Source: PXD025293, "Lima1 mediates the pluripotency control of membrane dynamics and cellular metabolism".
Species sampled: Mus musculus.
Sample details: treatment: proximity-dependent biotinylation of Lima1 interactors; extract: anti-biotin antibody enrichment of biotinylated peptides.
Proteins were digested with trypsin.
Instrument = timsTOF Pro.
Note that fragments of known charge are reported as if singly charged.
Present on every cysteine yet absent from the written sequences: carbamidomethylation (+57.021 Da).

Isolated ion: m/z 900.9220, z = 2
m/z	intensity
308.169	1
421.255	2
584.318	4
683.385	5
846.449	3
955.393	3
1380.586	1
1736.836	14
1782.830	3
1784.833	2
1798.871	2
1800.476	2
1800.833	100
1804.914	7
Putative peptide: HGLLYVYGGM[Oxidation]FEAGDR
Certainty: very likely
Mods: oxidation on M10; Molecular formula: C81H117N21O24S; Theoretical neutral mass: 1799.8301 Da; Precursor mass error: -0.4 ppm; Matched intensity: 79%; Protein: Kelch domain-containing protein 4 (Klhdc4, Q921I2); Protein's organism: Mus musculus; Observed mass: 1799.829 Da; Residues the ladder does not order: H1-L3, G8-R16
Fragment ions:
955.393,y9
1380.586,y12
308.169,b3
421.255,b4
584.318,b5
683.385,b6
846.449,b7
1800.833,precursor